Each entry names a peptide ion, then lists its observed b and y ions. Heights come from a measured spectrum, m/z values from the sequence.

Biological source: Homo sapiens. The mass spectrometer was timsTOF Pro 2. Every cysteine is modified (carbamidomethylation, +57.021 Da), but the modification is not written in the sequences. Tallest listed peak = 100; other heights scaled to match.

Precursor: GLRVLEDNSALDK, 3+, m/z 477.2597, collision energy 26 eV
262.1397  38.1% "y2"
327.2139  55.2% "b3"
375.2238  54.3% "y3"
426.2823  68.6% "b4"
446.2609  100.0% "y4"
533.2930  62.8% "y5"
539.3664  42.8% "b5"
630.3331  92.4% "y11^2+"
647.3359  50.5% "y6"
668.4090  36.2% "b6"
762.3628  57.1% "y7"
783.4359  20.0% "b7"
897.4789  36.2% "b8"
984.5109  30.5% "b9"

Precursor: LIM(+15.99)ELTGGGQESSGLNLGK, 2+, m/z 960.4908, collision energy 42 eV
374.2108  73.2% "b3"
431.2613  45.1% "y4"
503.2534  50.0% "b4"
601.3668  25.6% "y6"
616.3375  34.2% "b5"
717.3851  74.4% "b6"
774.4066  14.6% "b7"
775.4308  45.1% "y8"
831.4280  47.6% "b8"
888.4495  41.5% "b9"
904.4734  81.7% "y9"
1032.5320  62.2% "y10"
1089.5535  12.2% "y11"
1145.5507  40.2% "b11"
1146.5750  100.0% "y12"
1203.5964  100.0% "y13"
1304.6440  75.6% "y14"
1319.6147  48.8% "b13"

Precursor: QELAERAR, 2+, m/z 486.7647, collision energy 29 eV
371.1925  9.8% "b3"
402.2572  18.9% "y3"
442.2296  11.1% "b4"
531.2997  44.6% "y4"
602.3369  100.0% "y5"
715.4210  21.5% "y6"
798.4105  3.0% "b7"
844.4636  39.6% "y7"